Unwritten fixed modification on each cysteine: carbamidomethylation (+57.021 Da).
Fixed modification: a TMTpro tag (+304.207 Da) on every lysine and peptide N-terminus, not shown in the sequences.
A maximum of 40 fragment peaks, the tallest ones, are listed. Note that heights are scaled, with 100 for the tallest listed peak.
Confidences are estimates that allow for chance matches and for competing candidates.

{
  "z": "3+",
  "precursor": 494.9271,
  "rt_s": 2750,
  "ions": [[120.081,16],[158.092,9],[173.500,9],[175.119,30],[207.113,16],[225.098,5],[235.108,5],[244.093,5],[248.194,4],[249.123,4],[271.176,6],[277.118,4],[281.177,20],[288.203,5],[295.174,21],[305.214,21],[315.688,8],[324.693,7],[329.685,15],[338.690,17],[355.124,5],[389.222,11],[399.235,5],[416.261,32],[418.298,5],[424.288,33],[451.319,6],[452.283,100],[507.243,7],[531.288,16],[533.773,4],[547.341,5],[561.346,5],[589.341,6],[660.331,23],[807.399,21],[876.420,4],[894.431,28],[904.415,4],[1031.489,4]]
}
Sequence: FHSFEDQLR
Confidence: 99%
Mods: only the fixed ones; Chemical formula: C61[13C]7H100N16[15N]2O19; Theoretical neutral mass: 1481.7588 Da; Mass error: +0.5 ppm; Backbone bonds with an ion: 8 of 8; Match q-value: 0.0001; Neutral mass: 1481.759 Da
Annotation:
b1: 452.283
a1: 424.288
y3: 416.261
y1: 175.119
y7: 894.431
y5: 660.331
b2^2: 295.174
tag ion: 305.214
y6: 807.399
b3^2: 338.690
immonium F: 120.081
y4: 531.288
SF-CO internal: 207.113
b3-H2O^2: 329.685
y1-NH3: 158.092
y8-H2O^2: 507.243
b2: 589.341
y2-NH3: 271.176
DQ internal: 244.093
HS internal: 225.098
SF internal: 235.108
y2: 288.203
y3-NH3: 399.235
a2: 561.346
y7-H2O: 876.420
y8: 1031.489
FE internal: 277.118
FE-CO internal: 249.123

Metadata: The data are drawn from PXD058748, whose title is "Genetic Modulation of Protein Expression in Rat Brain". The sample derives from Rattus norvegicus. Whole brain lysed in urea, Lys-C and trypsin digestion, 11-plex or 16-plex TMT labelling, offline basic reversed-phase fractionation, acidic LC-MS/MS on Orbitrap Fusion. Sample conditions: material: whole brain. Protease for the digest: trypsin. Measured on Orbitrap Fusion (HCD).